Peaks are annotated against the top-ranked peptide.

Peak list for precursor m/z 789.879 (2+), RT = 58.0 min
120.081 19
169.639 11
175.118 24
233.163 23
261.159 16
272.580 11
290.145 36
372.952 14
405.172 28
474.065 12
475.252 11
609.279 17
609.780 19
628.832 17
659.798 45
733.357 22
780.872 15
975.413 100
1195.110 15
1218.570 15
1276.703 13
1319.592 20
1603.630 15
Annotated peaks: 175.12 y1, 290.15 y2, 405.17 y3, 975.41 y9, 609.28 y10++, 659.80 y11++, 261.16 b2, 233.16 a2, 780.87 prec-H2O++, 120.08 imm F, 609.78 y10++ 13C
Candidate peptides:
* FLTK(+114.04)GDNNAVDDR, almost certain
Modified residues: a diglycine remnant of ubiquitin on K4; Formula: C65H103N21O25; Monoisotopic mass: 1577.7434 Da; Matched intensity: 66%; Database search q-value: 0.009; Observed mass: 1577.743 Da

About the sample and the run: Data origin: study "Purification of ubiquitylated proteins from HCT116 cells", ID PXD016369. Sample source (organism): Homo sapiens. The study asks which proteins become ubiquitylated when human colon carcinoma cells are exposed to hyperosmotic stress. HCT116 cells were treated with 0.2 M sucrose for 0, 15 or 30 min in two biological replicate experiments, and di-Gly (ubiquitin remnant) peptides were profiled label-free. Conditions of this sample: strain: HCT116; material: cells; health: colon carcinoma; treatment: untreated; dose: 0 M; time: 0 min; extract: di-Gly peptide enrichment of TUBE-captured ubiquitylated proteins. The protease here was trypsin. The experiment used Q Exactive as its mass spectrometer.